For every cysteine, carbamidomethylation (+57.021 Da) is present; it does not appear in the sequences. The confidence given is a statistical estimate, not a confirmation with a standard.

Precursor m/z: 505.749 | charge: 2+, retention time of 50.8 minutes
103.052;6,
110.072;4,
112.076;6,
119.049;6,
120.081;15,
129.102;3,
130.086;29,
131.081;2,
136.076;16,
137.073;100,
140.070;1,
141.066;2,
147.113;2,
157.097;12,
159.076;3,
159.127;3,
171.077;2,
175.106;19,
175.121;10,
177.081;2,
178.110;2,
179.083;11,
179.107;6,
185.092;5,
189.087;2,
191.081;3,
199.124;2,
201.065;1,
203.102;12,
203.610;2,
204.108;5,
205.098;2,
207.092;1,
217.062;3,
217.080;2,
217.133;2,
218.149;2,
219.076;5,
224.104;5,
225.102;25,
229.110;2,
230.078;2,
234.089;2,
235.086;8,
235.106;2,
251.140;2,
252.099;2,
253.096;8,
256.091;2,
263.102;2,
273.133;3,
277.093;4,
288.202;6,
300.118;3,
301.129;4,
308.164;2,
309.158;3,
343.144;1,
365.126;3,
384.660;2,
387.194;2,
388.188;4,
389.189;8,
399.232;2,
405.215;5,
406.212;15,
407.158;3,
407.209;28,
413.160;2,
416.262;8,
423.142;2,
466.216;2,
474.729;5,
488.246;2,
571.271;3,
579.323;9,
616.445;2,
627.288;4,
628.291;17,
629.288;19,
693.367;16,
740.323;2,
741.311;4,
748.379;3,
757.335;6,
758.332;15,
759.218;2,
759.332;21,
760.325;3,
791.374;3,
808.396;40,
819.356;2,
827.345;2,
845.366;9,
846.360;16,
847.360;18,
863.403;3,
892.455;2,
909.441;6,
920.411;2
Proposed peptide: TTDNYQLR
Confidence: weak, 50%
Not ruled out: TTDNYQIR, weak, 50%
Measured neutral mass: 1009.483 Da
Peaks accounted for for the leading candidate:
ion	m/z
y6+	808.396
a2+	175.106
y5+	693.367
Y immonium	136.076
b2+	203.102
y1+	175.121
y4+	579.323
y3+	416.262
y7+	909.441
y2+	288.202
b2-H2O+	185.092
internal-YQL	405.215
y6-NH3+	791.374
b3-H2O+	300.118
y3-NH3+	399.232
b7-NH3+	819.356

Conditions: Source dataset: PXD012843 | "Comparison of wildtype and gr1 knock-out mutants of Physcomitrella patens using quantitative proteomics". The sample material stems from Physcomitrium patens. Experimental condition: material: protonema; treatment: high light; time: 1 h; mixed genotypes: wild type background (plastid roGFP2 sensor line) and gr1 knockout. The enzyme used for digestion was trypsin. Note that the data were acquired on Q Exactive with HCD fragmentation.